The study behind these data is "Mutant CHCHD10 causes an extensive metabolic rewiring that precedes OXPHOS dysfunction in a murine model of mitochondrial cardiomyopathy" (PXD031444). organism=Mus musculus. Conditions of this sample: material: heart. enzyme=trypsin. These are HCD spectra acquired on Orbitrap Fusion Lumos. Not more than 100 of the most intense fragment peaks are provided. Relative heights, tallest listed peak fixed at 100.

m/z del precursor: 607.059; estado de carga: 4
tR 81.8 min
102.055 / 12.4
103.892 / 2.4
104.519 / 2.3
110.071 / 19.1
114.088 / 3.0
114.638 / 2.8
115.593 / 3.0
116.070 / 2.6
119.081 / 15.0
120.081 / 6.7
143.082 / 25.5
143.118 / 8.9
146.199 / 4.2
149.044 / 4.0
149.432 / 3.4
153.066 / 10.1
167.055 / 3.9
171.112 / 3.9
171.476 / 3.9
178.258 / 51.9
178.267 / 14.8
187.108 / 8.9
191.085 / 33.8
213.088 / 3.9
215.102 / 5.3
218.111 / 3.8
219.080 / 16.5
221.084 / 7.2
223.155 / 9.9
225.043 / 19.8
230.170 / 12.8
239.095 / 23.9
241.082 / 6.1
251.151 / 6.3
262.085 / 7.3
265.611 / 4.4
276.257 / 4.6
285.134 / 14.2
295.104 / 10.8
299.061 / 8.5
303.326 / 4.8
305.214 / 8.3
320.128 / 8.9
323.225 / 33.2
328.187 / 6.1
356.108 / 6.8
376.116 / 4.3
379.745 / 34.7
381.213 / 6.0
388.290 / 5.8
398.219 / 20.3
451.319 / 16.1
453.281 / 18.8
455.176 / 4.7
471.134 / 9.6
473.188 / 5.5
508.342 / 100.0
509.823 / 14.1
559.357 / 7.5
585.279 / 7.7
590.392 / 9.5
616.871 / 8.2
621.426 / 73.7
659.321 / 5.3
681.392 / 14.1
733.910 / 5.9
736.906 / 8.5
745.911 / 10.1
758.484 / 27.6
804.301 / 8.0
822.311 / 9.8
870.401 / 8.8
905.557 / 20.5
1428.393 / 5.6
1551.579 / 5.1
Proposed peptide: SMTC[Carbamidomethyl]PSTGLEEDVLFHIGK[TMTpro]
Match probability: 99%
Elemental formula: C99[13C]7H170N24[15N]2O34S2; Theoretical neutral mass: 2424.1990 Da; Intensity explained: 60%; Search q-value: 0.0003; From protein: 2-oxoglutarate dehydrogenase complex component E1 (Ogdh, Q60597); Species: Mus musculus; Residues whose order the peaks leave open: S1-M2, C4-G8
Matched peaks:
102.06 imm(E)
110.07 imm(H)
120.08 imm(F)
143.12 int(GL-CO)
171.11 int(GL)
187.11 int(DV-CO)
191.09 a(2)
215.10 int(DV)
219.08 b(2)
223.16 int(HI-CO)
251.15 int(HI)
262.09 int(TC[Carbamidomethyl])
285.13 int(FH)
305.21 tag ion
320.13 b(3)
328.19 int(DVL)
379.75 y(4) 2+
398.22 int(LFH)
451.32 y(1)
453.28 y(5) 2+
473.19 int(EEDV)
508.34 y(2)
509.82 y(6) 2+
559.36 y(7) 2+
616.87 y(8) 2+
621.43 y(3)
681.39 y(9) 2+
736.91 y(10)-H2O 2+
745.91 y(10) 2+
758.48 y(4)
804.30 b(8)-H2O
822.31 b(8)
905.56 y(5)